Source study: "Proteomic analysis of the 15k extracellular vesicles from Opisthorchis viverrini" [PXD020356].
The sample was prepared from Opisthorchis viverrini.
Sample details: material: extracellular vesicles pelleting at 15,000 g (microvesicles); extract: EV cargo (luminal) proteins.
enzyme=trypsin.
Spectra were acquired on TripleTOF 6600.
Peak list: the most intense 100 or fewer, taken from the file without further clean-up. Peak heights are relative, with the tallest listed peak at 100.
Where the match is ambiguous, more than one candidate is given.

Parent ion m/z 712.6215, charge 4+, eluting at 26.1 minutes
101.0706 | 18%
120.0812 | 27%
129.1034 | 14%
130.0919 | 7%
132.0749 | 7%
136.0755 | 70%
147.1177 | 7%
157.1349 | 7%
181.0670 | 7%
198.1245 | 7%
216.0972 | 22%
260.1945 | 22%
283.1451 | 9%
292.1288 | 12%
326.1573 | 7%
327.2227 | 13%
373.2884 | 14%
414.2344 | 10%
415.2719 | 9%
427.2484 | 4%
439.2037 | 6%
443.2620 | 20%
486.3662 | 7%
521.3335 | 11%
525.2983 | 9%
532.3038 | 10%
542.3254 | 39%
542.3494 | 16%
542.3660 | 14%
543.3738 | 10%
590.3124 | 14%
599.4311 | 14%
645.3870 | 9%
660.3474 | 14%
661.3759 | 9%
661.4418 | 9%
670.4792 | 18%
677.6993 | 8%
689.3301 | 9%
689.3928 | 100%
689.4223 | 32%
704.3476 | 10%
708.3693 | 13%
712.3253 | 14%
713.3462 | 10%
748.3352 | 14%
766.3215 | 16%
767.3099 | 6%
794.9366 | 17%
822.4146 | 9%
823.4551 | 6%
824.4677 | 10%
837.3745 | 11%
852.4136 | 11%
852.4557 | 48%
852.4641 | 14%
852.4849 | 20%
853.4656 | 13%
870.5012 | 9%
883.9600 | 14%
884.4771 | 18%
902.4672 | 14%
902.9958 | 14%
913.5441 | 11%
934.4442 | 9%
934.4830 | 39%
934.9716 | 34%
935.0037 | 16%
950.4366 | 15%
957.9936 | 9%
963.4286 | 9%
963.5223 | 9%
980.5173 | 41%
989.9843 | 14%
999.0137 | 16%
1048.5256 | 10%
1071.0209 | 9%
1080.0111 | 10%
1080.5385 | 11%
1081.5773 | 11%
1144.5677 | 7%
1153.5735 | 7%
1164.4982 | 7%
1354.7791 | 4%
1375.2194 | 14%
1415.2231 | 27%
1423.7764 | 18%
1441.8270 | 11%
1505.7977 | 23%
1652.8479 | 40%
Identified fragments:
  260.1945 y2
  373.2884 y3
  486.3662 y4
  670.4792 y6
  521.3335 y9++
  645.3870 y11++
  1505.7977 y13
  1652.8479 y14
  883.9600 y15++
  934.4830 y16++
  1153.5735 y19++
  443.2620 b4
  542.3254 b5
  689.3928 b6
  852.4641 b7
  980.5173 b8
  1081.5773 b9
  129.1034 y1-H2O
  1441.8270 y13-CH4SO
  989.9843 y17-NH3++
  1071.0209 y18-H2O++
  1144.5677 y19-H2O++
  198.1245 b2-H2O
  525.2983 b5-NH3
  824.4677 a7
  708.3693 p-NH3++++
  216.0972 internal SQ
  292.1288 internal YQ
  414.2344 internal SQVV
  101.0706 Q immonium
  120.0812 F immonium
  136.0755 Y immonium
  853.4656 b7 isotope
Proposed sequence: KSQVVFYQTNM(ox)SETM(ox)KNEALLIIK
Chance of being right: 99%
Modifications: oxidation on M11 and oxidation on M15
Calculated mass: 2846.4558 Da
Error: +0.4 ppm
Bond coverage: 14 of 23
Source protein: EF-hand domain-containing protein (T265_08043, A0A074ZAE8)
Taxon: Opisthorchis viverrini
Residues the ladder does not order: K1-V4, S12-E13, T14-M15, K16-E18, A19-L20, I23-K24